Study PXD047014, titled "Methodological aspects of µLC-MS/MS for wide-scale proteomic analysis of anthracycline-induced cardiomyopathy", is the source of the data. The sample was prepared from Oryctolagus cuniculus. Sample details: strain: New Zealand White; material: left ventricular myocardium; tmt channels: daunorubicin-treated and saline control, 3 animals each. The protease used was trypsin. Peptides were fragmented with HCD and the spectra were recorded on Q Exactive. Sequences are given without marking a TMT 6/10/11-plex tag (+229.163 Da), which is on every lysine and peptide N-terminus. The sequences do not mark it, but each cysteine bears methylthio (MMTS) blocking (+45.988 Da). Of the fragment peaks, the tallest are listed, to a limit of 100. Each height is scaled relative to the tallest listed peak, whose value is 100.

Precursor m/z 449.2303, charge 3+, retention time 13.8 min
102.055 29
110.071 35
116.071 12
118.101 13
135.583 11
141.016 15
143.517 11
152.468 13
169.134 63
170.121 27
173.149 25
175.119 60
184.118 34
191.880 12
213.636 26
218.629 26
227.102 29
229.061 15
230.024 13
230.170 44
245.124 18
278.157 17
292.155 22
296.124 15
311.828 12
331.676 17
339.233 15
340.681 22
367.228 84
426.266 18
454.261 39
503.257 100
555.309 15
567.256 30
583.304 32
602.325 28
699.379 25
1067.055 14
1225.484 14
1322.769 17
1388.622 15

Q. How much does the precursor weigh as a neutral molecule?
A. 1344.669 Da, calculated as (m/z − 1.00728) × 3.

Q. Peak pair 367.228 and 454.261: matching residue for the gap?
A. A residue mass of 87.032, that of serine (S), matches the observed gap of 87.033.

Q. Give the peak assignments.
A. {"y1": 175.119, "y5": 567.256, "b1": 367.228, "b1 2+": 184.118, "b2": 454.261, "b3": 583.304, "b3 2+": 292.155, "b4 2+": 340.681, "y2-NH3": 245.124, "y5-CH4SO": 503.257, "y6-CH4SO": 602.325, "y7-CH4SO": 699.379, "b2-H2O 2+": 218.629, "b4-H2O 2+": 331.676, "a1": 339.233, "a2": 426.266, "a3": 555.309, "internal EP": 227.102, "Imm-E": 102.055, "Imm-H": 110.071, "tag ion": 230.170}

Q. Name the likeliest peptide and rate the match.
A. HSEPVAM[Oxidation]SSR (very high)

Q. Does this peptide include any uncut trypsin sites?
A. Zero.

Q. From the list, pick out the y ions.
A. y1 and y5.